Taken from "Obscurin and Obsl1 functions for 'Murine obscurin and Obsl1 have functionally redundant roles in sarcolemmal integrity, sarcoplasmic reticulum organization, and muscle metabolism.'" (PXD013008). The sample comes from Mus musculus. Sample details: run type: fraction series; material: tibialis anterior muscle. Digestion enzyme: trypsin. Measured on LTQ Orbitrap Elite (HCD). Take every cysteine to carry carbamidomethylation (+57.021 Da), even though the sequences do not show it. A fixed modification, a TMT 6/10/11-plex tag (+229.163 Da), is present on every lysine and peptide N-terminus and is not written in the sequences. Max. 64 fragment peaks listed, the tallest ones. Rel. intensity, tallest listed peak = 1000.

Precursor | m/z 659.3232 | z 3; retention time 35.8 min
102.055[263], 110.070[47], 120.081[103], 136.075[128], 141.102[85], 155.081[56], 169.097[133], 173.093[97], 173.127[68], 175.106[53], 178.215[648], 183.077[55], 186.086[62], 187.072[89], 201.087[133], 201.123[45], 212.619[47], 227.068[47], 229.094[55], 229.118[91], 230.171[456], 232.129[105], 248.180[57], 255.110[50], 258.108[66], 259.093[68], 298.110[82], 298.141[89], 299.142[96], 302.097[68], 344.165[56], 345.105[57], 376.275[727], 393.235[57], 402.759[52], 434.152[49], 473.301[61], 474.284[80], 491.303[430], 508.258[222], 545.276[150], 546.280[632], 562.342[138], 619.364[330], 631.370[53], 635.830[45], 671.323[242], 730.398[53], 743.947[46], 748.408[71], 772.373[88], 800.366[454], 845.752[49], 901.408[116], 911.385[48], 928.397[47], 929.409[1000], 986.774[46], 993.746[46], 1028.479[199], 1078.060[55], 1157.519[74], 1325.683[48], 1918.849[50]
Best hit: YDYEEVEAEGAN[Deamidated]K
Estimated probability: 0.99
Alternatives: none in contention
Calculated mass: 1974.9464 Da
Bonds covered: 12 of 12
Species: Mus musculus
Observed mass: 1974.948 Da
Assigned peaks: 102.055 -> Imm-E | 136.075 -> Imm-Y | 173.093 -> int EA-CO | 183.077 -> int EA-H2O | 187.072 -> int EG | 201.087 -> int EA | 201.123 -> int EV-CO | 229.118 -> int EV | 230.171 -> tag ion | 258.108 -> int AEG | 259.093 -> int EE | 376.275 -> y1 | 393.235 -> b1 | 491.303 -> y2 | 508.258 -> b2 | 562.342 -> y3 | 619.364 -> y4 | 671.323 -> b3 | 730.398 -> y5-H2O | 748.408 -> y5 | 772.373 -> a4 | 800.366 -> b4 | 929.409 -> b5 | 1028.479 -> b6 | 1157.519 -> b7